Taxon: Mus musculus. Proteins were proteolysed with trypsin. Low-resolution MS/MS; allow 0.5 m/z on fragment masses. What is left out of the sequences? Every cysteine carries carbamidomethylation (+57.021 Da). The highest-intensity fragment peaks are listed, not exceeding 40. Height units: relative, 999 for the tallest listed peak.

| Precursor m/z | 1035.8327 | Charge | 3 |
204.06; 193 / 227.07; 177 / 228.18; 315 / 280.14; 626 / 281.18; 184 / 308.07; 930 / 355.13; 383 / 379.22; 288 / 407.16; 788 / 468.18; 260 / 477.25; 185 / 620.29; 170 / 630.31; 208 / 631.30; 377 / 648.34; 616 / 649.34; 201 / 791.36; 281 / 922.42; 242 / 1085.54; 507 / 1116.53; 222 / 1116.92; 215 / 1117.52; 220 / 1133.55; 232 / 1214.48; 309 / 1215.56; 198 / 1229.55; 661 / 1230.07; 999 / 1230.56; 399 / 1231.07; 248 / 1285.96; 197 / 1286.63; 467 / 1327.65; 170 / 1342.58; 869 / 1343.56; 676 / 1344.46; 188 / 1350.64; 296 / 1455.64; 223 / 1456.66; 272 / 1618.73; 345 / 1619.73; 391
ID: CFVKLPEGTTPEKYLGAEYMQSVGNMR
ID confidence: confident, 99%
Modified residues: only the fixed ones; Calculated monoisotopic mass: 3104.4769 Da; Backbone bonds with an ion: 14 of 26; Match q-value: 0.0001; Protein match: Serotransferrin (Tf, Q921I1); Residues: 655-681; Species: Mus musculus; Observed mass: 3104.476 Da; Order taken from the database: C1-F2, P6-E7, G8-T10, P11-K13, G16-A17, Q21-V23, G24-R27
Peaks accounted for: 204.06 (b3++), 280.14 (a2), 308.07 (b2), 379.22 (a3), 407.16 (b3), 477.25 (y4), 630.31 (b5-H2O), 631.30 (b5-NH3 or b17+++), 648.34 (b5), 649.34 (b5 isotope), 791.36 (y7), 922.42 (y8), 1085.54 (y9), 1116.92 (y20++), 1133.55 (b10), 1214.48 (y10), 1215.56 (y10 isotope), 1229.55 (y22++), 1285.96 (y23++), 1342.58 (y12), 1343.56 (y12 isotope), 1350.64 (y24++), 1455.64 (y13), 1618.73 (y14), 1619.73 (y14 isotope)